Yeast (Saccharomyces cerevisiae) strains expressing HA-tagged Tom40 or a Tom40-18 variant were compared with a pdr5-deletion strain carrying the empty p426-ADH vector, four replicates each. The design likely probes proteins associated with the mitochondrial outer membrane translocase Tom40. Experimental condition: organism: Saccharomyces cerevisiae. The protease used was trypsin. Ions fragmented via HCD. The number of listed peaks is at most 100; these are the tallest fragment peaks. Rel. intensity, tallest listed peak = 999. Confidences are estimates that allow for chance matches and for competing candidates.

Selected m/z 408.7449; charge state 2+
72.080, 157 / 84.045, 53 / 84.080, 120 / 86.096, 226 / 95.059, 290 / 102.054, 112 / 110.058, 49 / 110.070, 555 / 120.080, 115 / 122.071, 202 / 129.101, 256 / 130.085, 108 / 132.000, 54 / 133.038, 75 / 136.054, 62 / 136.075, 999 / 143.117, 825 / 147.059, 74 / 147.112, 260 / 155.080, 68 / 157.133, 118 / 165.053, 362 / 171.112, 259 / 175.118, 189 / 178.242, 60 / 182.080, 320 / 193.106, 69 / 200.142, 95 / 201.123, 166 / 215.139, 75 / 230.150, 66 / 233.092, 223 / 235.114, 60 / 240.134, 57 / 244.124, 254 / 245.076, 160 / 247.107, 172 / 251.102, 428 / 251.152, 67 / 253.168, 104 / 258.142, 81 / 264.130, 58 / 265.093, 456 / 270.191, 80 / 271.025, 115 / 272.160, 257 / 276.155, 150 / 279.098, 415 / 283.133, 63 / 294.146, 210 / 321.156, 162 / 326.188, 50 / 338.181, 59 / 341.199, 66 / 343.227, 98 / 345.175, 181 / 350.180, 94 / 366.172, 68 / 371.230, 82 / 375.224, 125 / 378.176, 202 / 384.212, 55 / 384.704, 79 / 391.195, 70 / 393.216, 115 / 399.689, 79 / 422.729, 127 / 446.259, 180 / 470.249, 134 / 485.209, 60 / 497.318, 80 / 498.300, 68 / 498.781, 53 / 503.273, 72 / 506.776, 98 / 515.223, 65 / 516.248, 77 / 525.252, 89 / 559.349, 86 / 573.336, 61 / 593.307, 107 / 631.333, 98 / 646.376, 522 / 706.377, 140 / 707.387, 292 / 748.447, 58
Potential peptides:
  AVSLAVEK, 99%
Formula: C36H65N9O12
Matched intensity: 29%
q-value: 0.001
Observed mass: 815.475 Da
Residues whose order the peaks leave open: A1-V2
Fragment matches: {"147.112": "y1", "276.155": "y2", "375.224": "y3", "446.259": "y4", "559.349": "y5", "646.376": "y6", "171.112": "b2", "258.142": "b3", "371.230": "b4", "129.101": "y1-H2O", "130.085": "y1-NH3", "240.134": "b3-H2O", "143.117": "a2", "230.150": "a3", "272.160": "SLA internal", "72.080": "imm(V)", "84.045": "imm(E-H2O)", "84.080": "imm(K-NH3)", "86.096": "imm(L/I)", "102.054": "imm(E)"}